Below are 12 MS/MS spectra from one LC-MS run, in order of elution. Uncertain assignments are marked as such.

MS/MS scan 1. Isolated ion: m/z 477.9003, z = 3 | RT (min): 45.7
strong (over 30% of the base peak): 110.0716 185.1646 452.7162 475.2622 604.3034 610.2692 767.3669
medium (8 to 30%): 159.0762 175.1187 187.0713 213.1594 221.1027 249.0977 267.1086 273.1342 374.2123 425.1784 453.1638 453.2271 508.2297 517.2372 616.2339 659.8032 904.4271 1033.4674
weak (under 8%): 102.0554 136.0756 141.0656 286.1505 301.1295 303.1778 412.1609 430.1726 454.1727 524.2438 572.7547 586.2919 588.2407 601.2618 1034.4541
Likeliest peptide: IVGEEHYETAQR
ID confidence: 0.99
Backbone bonds with an ion: 10 of 11
Neutral mass: 1430.679 Da
Order taken from the database: G3-E4
Peak annotations: y1 175.1187, y2 303.1778, y3 374.2123, y4 475.2622, y5 604.3034, y6 767.3669, y7 904.4271, y7^2 452.7162, y8 1033.4674, y8^2 517.2372, y10^2 610.2692, y11^2 659.8032, b2 213.1594, y2-NH3 286.1505, y5-H2O 586.2919, y8-H2O^2 508.2297, y9-H2O^2 572.7547, y10-H2O^2 601.2618, a2 185.1646, GE-CO internal 159.0762, GE internal 187.0713, EH-H2O internal 249.0977, EH internal 267.1086, HY-CO internal 273.1342, HY internal 301.1295, EHY-H2O internal 412.1609, EHY internal 430.1726, imm(E) 102.0554, imm(H) 110.0716, imm(Y) 136.0756

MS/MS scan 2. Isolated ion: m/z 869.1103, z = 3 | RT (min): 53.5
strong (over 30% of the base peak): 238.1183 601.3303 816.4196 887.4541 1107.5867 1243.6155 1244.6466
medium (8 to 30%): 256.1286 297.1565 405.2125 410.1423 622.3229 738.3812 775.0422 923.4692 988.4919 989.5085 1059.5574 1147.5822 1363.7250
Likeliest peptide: LAQGPGEKPSAAPSAPSATASQPAQASK
ID confidence: 0.90
Backbone bonds with an ion: 7 of 27
Neutral mass: 2604.309 Da
Order taken from the database: L1-A12, P13-A15, P16-S17, S21-Q22, P23-K28
Peak annotations: y6 601.3303, y8 816.4196, y9 887.4541, y10 988.4919, y11 1059.5574, y13 1243.6155, y13^2 622.3229, b12 1107.5867, PSA-H2O internal 238.1183, PSA internal 256.1286, QPA internal 297.1565

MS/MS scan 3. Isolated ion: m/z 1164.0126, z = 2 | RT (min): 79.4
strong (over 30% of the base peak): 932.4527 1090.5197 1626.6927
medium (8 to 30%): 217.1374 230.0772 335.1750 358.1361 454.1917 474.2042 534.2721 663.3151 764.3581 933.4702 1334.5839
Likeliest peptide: MLNDGAVEYEDGTPATEAQMGK
ID confidence: 0.90
Backbone bonds with an ion: 9 of 21
Neutral mass: 2326.011 Da
Order taken from the database: M1-D4, G5-V7, E8-Y9, E10-D11, G12-T13, P14-A15, A18-Q19, M20-K22
Peak annotations: y3 335.1750, y5 534.2721, y6 663.3151, y7 764.3581, y9 932.4527, y11 1090.5197, y13 1334.5839, y15 1626.6927, b4 474.2042, a2 217.1374, ND internal 230.0772, NDGA internal 358.1361

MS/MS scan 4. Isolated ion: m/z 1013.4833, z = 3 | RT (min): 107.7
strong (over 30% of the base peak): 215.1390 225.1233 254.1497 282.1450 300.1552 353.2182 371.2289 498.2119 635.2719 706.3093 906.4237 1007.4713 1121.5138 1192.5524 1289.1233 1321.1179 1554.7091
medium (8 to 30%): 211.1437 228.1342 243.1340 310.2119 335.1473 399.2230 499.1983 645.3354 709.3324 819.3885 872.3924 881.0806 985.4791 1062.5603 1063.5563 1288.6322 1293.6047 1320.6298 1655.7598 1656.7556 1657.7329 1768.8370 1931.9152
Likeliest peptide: ELGVPIVM(ox)HDYLTGGFTANTSLAHYC(cam)R
ID confidence: 0.99
Backbone bonds with an ion: 17 of 26
Neutral mass: 3037.428 Da
Order taken from the database: E1-L2, P5-D10, G14-F16, C26-R27
Peak annotations: y2 335.1473, y3 498.2119, y4 635.2719, y5 706.3093, y6 819.3885, y7 906.4237, y8 1007.4713, y9 1121.5138, y10 1192.5524, y11 1293.6047, y14 1554.7091, y15 1655.7598, y16 1768.8370, y17 1931.9152, y23^2 1320.6298, b2 243.1340, b3 300.1552, b4 399.2230, b2-H2O 225.1233, b3-H2O 282.1450, a2 215.1390, a4 371.2289, PI internal 211.1437, GVP internal 254.1497, VPI internal 310.2119, VM(ox)HD internal 499.1983, PIVM(ox)HD internal 709.3324, y15 M+1 1656.7556

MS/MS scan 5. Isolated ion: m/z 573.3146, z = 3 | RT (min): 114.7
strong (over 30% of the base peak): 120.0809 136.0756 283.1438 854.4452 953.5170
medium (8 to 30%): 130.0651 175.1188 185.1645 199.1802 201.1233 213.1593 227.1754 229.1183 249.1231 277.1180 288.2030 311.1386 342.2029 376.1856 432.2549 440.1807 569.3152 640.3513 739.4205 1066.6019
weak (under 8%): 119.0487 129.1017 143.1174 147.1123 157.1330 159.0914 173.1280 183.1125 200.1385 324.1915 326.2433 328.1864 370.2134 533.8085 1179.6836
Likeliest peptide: YFEVILVDVAHSAVR
ID confidence: 0.99
Backbone bonds with an ion: 11 of 14
Neutral mass: 1716.922 Da
Order taken from the database: Y1-F2, S12-V14
Peak annotations: y1 175.1188, y4 432.2549, y5 569.3152, y6 640.3513, y7 739.4205, y7^2 370.2134, y8 854.4452, y9 953.5170, y10 1066.6019, y10^2 533.8085, y11 1179.6836, b2 311.1386, b3 440.1807, a2 283.1438, VI-CO internal 185.1645, IL-CO internal 199.1802, EV-CO internal 201.1233, VI internal 213.1593, IL internal 227.1754, EV internal 229.1183, FE-CO internal 249.1231, FE internal 277.1180, EVI-H2O internal 324.1915, VIL internal 326.2433, LVD internal 328.1864, EVI internal 342.2029, FEV internal 376.1856, imm(F) 120.0809, imm(Y) 136.0756

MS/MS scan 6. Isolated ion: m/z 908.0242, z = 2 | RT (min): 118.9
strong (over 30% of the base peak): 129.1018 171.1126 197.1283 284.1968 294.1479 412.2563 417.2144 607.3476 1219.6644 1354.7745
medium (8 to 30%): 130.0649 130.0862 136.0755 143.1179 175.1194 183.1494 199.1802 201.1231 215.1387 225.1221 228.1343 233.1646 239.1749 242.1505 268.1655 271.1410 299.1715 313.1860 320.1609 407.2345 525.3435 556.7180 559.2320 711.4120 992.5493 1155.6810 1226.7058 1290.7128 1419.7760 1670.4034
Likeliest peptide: VAILGAAGGIGQSLSLLM(ox)K
ID confidence: 0.90
Backbone bonds with an ion: 8 of 18
Neutral mass: 1814.034 Da
Order taken from the database: V1-A2, L4-A6, G8-I10, G11-L14, S15-L16, M18-K19
Peak annotations: y2 294.1479, y3 407.2345, y5 607.3476, y9 992.5493, y12 1219.6644, y13 1290.7128, b2 171.1126, b3 284.1968, b6 525.3435, y1-H2O 129.1018, y1-NH3 130.0862, y13-CH4SO 1226.7058, y15-CH4SO 1354.7745, a2 143.1179, GGI internal 228.1343, LGA internal 242.1505, IGQ internal 299.1715, LGAA internal 313.1860

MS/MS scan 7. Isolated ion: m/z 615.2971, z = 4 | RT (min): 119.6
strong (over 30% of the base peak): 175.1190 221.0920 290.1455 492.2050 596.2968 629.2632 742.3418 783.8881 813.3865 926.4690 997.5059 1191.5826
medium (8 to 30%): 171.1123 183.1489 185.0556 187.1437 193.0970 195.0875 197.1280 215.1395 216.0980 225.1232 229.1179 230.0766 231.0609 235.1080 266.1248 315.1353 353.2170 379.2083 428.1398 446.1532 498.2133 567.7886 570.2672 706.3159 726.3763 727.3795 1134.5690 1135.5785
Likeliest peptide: YGLDDNTIDFIGHALALHSDDR
ID confidence: 0.99
Backbone bonds with an ion: 13 of 21
Neutral mass: 2457.159 Da
Order taken from the database: Y1-G2, L3-I8, F10-I11, S19-D20
Peak annotations: y1 175.1190, y2 290.1455, y4 492.2050, y5 629.2632, y5^2 315.1353, y6 742.3418, y7 813.3865, y8 926.4690, y9 997.5059, y10 1134.5690, y10^2 567.7886, y11 1191.5826, y11^2 596.2968, y13^2 726.3763, y14^2 783.8881, b2 221.0920, a2 193.0970, GL internal 171.1123, TI-CO internal 187.1437, GH internal 195.0875, TI-H2O internal 197.1280, TI internal 215.1395, NT internal 216.0980, LD internal 229.1179, DN internal 230.0766, DD internal 231.0609, GHA internal 266.1248, IGHA internal 379.2083, DDNT internal 446.1532, y10 M+1 1135.5785

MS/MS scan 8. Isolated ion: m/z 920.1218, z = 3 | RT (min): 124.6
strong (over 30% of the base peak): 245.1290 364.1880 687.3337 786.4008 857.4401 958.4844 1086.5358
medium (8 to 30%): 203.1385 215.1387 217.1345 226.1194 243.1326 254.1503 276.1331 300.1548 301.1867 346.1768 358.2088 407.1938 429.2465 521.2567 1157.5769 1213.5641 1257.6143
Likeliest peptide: DKYSGVTYADLFQLAGATAVEEAGGPK
ID confidence: 0.90
Backbone bonds with an ion: 11 of 26
Neutral mass: 2757.344 Da
Order taken from the database: D1-Y3, S4-L11, F12-L14, G16-A17, G25-K27
Peak annotations: y3 301.1867, y4 358.2088, y5 429.2465, y7 687.3337, y8 786.4008, y9 857.4401, y10 958.4844, y12 1086.5358, y13 1157.5769, b3 407.1938, b11 1213.5641, b2-H2O 226.1194, FQ internal 276.1331, ADL internal 300.1548, VTY-H2O internal 346.1768, VTY internal 364.1880

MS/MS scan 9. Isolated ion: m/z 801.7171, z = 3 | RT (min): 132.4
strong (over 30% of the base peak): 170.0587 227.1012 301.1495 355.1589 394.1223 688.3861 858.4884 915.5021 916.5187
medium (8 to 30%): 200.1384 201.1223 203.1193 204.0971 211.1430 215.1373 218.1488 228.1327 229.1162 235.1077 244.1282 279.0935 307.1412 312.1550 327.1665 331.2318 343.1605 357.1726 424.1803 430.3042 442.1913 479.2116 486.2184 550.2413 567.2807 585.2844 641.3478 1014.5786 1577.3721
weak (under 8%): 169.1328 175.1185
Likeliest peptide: YDDLPEQSFYMVGGIEEVIAK
ID confidence: 0.90
Backbone bonds with an ion: 9 of 20
Neutral mass: 2402.129 Da
Order taken from the database: Y1-D2, L4-M11, G14-I15, A20-K21
Peak annotations: y2 218.1488, y3 331.2318, y4 430.3042, y6 688.3861, y8 858.4884, y9 915.5021, y10 1014.5786, b2 279.0935, b3 394.1223, y2-H2O 200.1384, y2-NH3 201.1223, LP internal 211.1430, PE internal 227.1012, GGI internal 228.1327, DL internal 229.1162, SF internal 235.1077, PEQ internal 355.1589, GGIE internal 357.1726, PEQS internal 442.1913

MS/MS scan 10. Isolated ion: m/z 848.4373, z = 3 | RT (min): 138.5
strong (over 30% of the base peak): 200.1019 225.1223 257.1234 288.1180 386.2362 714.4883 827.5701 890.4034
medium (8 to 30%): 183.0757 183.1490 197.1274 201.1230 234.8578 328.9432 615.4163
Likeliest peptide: TGELPDPNSTDNAEFQIVLTIIR
ID confidence: 0.60
Close rivals: something unlisted (0.40)
Neutral mass: 2542.290 Da
Peak annotations: y5 615.4163, y6 714.4883, y7 827.5701, b3 288.1180

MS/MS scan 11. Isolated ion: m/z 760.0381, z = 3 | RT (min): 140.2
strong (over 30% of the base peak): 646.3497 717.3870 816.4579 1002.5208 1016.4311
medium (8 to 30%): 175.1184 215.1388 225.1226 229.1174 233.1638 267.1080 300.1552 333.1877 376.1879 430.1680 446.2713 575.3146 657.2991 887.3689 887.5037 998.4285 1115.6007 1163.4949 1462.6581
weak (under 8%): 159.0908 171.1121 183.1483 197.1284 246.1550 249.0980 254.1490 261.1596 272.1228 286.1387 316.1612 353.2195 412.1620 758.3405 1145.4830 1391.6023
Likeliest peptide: EHYLNTEEFIDAVAAELSAR
ID confidence: 0.99
Backbone bonds with an ion: 16 of 19
Neutral mass: 2277.092 Da
Order taken from the database: E1-H2, L4-N5
Peak annotations: y1 175.1184, y2 246.1550, y3 333.1877, y4 446.2713, y5 575.3146, y6 646.3497, y7 717.3870, y8 816.4579, y9 887.5037, y10 1002.5208, y11 1115.6007, b2 267.1080, b3 430.1680, b5 657.2991, b6 758.3405, b8 1016.4311, b9 1163.4949, b11 1391.6023, b12 1462.6581, y3-NH3 316.1612, b2-H2O 249.0980, b3-H2O 412.1620, b8-H2O 998.4285, b9-H2O 1145.4830, AV internal 171.1121, ID internal 229.1174, FI-CO internal 233.1638, FI internal 261.1596, AAE internal 272.1228, DAV internal 286.1387, IDA internal 300.1552, FID internal 376.1879

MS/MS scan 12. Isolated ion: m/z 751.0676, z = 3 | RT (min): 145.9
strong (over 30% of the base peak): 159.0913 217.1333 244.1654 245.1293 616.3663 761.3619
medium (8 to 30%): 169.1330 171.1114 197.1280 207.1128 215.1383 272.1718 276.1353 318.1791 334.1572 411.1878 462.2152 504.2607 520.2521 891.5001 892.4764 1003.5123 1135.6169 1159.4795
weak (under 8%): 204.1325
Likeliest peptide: GIFWQEEIIPFFQSATIPK
ID confidence: 0.90
Backbone bonds with an ion: 8 of 18
Neutral mass: 2250.181 Da
Order taken from the database: G1-I2, Q5-E6, E7-I9, P10-F11, F12-Q13, S14-I17, P18-K19
Peak annotations: y2 244.1654, y6 616.3663, y8 891.5001, y10 1135.6169, b2 171.1114, b3 318.1791, b4 504.2607, b6 761.3619, TI-H2O internal 197.1280, TI internal 215.1383, PF-CO internal 217.1333, PF internal 245.1293, FQ internal 276.1353, FW internal 334.1572, FWQ internal 462.2152, PFFQ internal 520.2521, imm(W) 159.0913

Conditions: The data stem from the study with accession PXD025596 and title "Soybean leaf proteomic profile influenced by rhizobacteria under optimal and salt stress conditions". The sample was taken from Glycine max. Leaf protein extracted with a plant total protein kit after methanol/acetone washes, tryptic digestion, shotgun LC-MS/MS on Orbitrap, Mascot search against soybean RefSeq. Sample conditions: material: leaf; setting: growth chamber, vermiculite; time: 28 days after planting. The protease here was trypsin. MS/MS acquired on Q Exactive HF.